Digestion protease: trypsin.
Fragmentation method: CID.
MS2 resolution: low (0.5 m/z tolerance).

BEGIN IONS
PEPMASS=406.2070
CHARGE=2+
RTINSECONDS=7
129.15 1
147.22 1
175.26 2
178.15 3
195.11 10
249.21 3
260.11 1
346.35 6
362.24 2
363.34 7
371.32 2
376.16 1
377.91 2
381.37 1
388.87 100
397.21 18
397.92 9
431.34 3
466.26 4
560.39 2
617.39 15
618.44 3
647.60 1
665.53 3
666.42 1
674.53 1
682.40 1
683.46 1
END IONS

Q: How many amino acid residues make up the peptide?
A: Its length is 8 residues.

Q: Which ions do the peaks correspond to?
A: y1 147.22, y3 346.35, y6 617.39, b2 195.11, b5 466.26, b7 665.53, b2-17 178.15, precursor-18^2+ 397.21, y6 M+1 618.44, b7 M+1 666.42

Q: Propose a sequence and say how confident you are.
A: GHGVDAQK (0.95)

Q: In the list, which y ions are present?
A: y1, y3 and y6.